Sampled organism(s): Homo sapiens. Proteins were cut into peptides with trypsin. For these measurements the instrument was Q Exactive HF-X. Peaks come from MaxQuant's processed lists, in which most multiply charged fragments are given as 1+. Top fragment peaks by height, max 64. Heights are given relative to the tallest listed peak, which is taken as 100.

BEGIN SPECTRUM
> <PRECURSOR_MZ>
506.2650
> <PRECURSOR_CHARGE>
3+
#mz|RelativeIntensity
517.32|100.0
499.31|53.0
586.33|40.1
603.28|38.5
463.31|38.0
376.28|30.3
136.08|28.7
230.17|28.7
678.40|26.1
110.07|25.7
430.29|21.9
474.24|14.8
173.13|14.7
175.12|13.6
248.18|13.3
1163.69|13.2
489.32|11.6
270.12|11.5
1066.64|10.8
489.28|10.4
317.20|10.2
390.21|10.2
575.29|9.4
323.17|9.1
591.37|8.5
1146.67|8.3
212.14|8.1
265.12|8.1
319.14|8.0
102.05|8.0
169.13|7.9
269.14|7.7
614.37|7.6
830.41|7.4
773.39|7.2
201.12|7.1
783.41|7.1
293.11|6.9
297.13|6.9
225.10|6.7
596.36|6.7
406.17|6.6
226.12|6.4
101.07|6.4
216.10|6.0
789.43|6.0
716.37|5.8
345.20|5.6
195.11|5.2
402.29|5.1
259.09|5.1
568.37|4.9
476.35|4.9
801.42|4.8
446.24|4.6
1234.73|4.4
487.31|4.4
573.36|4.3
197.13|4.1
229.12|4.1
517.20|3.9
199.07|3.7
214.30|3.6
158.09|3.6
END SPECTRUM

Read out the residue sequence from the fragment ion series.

Precursor at m/z 506.2650 and 3+, hence neutral mass 1515.773 Da.

Take water plus a proton (19.018) as the start and read the y series from the C-terminus:
y1 175.12: +156.10 = R
y3 390.21: +215.09 = a gap consistent with N + T, or Q + S
y4 489.28: +99.07 = V
y5 586.33: +97.05 = P
y 801.42: +215.09 = a gap consistent with N + T, or Q + S
From the final y ion to the full peptide (MH+): 715.36 = a gap (residues unknown)

b series, N-terminal end first, starting from the mass of a proton (1.007):
b1 345.20: +344.19 = D with the terminal +229.16
b2 474.24: +129.04 = E
b3 603.28: +129.04 = E
b4 716.37: +113.09 = L/I
b5 773.39: +57.02 = G
b6 830.41: +57.02 = G

Given the precursor mass, the b ion at 830.41 and the y ion at 586.33 break bonds that are 101.05 apart: T

Reading, N- to C-terminus: (tmt)-DEELGGTPV<gap 215.09>R (unresolved stretches are given as masses). Read L as L or I.

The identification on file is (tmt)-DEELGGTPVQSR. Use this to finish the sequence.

QS accounts for the 215.09 gap (calc. 215.091).
Peptide mass: 1515.773 Da (calculated).

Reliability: 0.99
Labelled peaks: imm. Q (101.07), imm. E (102.05), y1-NH3 (158.09), y1 (175.12), internal-GGT (216.10), cleaved tag (230.17), a1 (317.20), b1 (345.20), y3 (390.21), a2 (446.24), b2 (474.24), y4 (489.28), a3 (575.29), y5 (586.33), b3 (603.28), b4 (716.37), b5 (773.39), y8-H2O (783.41), y8 (801.42), b6 (830.41)